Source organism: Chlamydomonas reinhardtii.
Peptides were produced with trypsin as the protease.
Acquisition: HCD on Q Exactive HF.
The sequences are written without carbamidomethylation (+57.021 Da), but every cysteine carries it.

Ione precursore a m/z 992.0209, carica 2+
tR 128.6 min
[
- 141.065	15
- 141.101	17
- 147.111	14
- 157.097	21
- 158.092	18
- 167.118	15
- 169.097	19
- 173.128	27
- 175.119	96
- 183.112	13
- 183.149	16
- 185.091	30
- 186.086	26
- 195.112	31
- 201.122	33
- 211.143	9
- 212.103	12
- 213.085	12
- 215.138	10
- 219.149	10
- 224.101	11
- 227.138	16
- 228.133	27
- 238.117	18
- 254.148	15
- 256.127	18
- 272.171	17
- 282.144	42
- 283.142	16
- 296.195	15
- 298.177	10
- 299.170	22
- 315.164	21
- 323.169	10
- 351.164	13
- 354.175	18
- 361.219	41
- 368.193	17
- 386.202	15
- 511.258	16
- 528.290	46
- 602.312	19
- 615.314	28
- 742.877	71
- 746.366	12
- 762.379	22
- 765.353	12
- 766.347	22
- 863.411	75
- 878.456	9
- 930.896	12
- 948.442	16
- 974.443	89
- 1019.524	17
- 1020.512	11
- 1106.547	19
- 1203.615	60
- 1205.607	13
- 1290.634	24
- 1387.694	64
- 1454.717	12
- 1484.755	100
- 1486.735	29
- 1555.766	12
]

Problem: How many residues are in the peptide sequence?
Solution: It contains 21 residues.

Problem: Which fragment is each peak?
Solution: internal-AP-CO (141.10) | internal-PS-CO (157.10) | y1-NH3+ (158.09) | internal-PP-CO (167.12) | internal-AP (169.10) | a2+ (173.13) | y1+ (175.12) | b2-H2O+ (183.11) | internal-PS (185.09) | internal-NA (186.09) | internal-PP (195.11) | b2+ (201.12) | internal-PGG (212.10) | internal-IN (228.13) | internal-PPS (282.14) | internal-NAP (283.14) | b3-H2O+ (296.20) | internal-INA (299.17) | internal-SIN (315.16) | internal-PGGAA (354.18) | internal-SINA (386.20) | y6-NH3+ (511.26) | y6+ (528.29) | y13++ (602.31) | y7+ (615.31) | y16++ (742.88) | y8+ (762.38) | y11+ (1019.52) | y12+ (1106.55) | y13+ (1203.62) | y14+ (1290.63) | y15+ (1387.69) | y16+ (1484.76) | y17+ (1555.77)

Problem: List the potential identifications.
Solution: LSINAPPSPSGSLFSPGGAAR - 99%

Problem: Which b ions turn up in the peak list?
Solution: b2.

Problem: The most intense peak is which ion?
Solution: At m/z 1484.755 the ion is y16+, which denotes the last 16 residues (PPSPSGSLFSPGGAAR), charge 1+.

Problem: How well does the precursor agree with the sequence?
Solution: Expected m/z 992.0183; deviation +2.6 ppm.

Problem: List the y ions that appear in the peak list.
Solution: y1, y6, y7, y8, y11, y12, y13, y14, y15, y16 and y17.